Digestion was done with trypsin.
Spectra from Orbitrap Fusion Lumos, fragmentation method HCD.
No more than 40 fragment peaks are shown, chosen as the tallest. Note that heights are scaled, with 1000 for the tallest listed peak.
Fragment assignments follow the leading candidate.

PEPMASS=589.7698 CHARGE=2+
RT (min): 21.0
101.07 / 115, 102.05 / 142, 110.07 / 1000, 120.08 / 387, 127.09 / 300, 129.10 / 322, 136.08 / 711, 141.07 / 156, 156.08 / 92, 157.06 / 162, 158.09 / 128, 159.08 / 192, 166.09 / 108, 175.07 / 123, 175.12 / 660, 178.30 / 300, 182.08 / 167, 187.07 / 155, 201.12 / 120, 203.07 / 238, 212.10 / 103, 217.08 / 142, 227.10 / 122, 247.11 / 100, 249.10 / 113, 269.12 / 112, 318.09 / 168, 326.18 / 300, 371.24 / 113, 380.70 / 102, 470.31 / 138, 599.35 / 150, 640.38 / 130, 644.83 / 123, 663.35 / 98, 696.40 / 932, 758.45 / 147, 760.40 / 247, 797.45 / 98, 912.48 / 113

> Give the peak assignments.
  175.12 y_1 +R
  663.35 y_5
  760.40 y_6 +P
  380.70 y_6++
  203.07 b_2 +SD
  318.09 b_3 +D
  158.09 y_1-NH3
  371.24 y_3-CH4SO
  470.31 y_4-CH4SO
  599.35 y_5-CH4SO
  696.40 y_6-CH4SO
  797.45 y_7-CH4SO
  912.48 y_8-CH4SO
  175.07 a_2
  102.05 immonium E

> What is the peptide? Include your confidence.
SDDTPEVLM[Oxidation]R, 0.99

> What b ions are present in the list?
b2 and b3.

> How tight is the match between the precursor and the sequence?
Error in ppm: -2.9 (calculated m/z 589.7715).